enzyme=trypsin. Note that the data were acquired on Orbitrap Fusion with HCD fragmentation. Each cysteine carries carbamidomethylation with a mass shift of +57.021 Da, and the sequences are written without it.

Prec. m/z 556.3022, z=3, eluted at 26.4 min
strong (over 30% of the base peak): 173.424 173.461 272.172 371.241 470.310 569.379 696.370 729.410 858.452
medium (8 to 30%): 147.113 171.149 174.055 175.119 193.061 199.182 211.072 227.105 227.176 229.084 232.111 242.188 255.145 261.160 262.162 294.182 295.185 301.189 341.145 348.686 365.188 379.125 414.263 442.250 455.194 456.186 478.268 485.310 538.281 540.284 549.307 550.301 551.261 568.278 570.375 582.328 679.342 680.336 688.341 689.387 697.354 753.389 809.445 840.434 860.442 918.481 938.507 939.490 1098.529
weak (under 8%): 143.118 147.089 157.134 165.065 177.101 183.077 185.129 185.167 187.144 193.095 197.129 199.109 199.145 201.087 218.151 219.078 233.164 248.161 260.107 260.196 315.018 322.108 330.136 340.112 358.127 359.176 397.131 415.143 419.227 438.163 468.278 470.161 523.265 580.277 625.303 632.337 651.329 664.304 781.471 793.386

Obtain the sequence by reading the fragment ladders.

The precursor has m/z 556.3022 and charge 3+, which gives a neutral mass of 1665.885 Da.

y ladder as read from the C-terminus, with water plus a proton (19.018) as the base:
y1 175.119: +156.101 = R
y2 272.172: +97.053 = P
y3 371.241: +99.069 = V
y4 470.310: +99.069 = V
y5 569.379: +99.069 = V
y6 729.410: +160.031 = C(+57.02)
y7 858.452: +129.042 = E
Between the last y ion and the whole peptide (MH+): 808.44 = a stretch that the mass alone does not identify

b series, read from the N-terminus, starting from a proton (1.007):
b2 242.188: +241.181 = perhaps K + L/I (order unknown)
b4 468.278: +226.090 = perhaps E + P (order unknown)
b5 582.328: +114.050 = N
b6 696.370: +114.042 = N
b7 809.445: +113.075 = L/I
b8 938.507: +129.062 = E
b9 1098.529: +160.022 = C(+57.02)

Result: [241.181 Da][226.090 Da]NNLECVVVPR, incomplete where a mass is shown. Read L as L or I.

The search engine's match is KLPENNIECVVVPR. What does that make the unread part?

241.181 = KL (calculated 241.179)
226.090 = PE (calculated 226.095)
The whole peptide comes to 1665.887 Da, against 1665.885 measured.

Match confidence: 99%
Explained peaks:
VV-CO internal: 171.149
y1: 175.119
VP internal: 197.129
PE-CO internal: 199.109
VV internal: 199.145
PE internal: 227.105
CV-CO internal: 232.111
b2: 242.188
y2-NH3: 255.145
CV internal: 260.107
y2: 272.172
PEN internal: 341.145
b6^2: 348.686
CVV internal: 359.176
y3: 371.241
b4: 468.278
y4: 470.310
prec-H2O^3: 550.301
PENNI internal: 568.278
y5: 569.379
b5: 582.328
b6-NH3: 679.342
b6: 696.370
y6: 729.410
b7: 809.445
y7-H2O: 840.434
y7: 858.452
b8: 938.507
b9: 1098.529